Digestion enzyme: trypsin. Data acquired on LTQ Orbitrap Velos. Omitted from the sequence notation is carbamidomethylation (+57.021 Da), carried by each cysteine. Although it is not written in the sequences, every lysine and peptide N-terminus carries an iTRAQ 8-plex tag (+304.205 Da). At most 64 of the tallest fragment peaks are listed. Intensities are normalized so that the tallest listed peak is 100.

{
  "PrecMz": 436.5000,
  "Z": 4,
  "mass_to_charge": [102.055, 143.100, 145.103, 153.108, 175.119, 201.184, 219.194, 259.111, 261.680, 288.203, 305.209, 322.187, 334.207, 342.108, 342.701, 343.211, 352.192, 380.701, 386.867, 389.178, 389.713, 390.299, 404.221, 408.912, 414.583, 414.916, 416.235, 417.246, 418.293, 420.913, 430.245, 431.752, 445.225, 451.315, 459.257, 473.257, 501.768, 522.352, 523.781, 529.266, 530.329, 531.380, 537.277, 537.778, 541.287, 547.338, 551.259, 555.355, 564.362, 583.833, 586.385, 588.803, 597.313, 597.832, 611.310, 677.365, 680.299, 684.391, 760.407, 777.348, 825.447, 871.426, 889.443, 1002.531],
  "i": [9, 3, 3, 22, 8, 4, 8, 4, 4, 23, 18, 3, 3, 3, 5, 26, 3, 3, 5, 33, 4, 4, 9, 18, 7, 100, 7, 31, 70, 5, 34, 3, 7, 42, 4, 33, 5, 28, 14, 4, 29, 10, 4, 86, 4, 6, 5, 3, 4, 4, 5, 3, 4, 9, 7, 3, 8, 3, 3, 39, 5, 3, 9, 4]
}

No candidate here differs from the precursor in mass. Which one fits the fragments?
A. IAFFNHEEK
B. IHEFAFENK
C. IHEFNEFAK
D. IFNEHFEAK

C; IHEFNEFAK. Totals of matched b and y ions: 2 for A, 6 for B, 11 for C and 6 for D.

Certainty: confident
Identified fragments: y1 451.315, y2 522.352, y2++ 261.680, b1 418.293, b2 555.355, b3 684.391, b3++ 342.701, b4++ 416.235, b5++ 473.257, b6++ 537.778, b7++ 611.310, b6-NH3++ 529.266, a1 390.299, imm. E 102.055, intact tag 305.209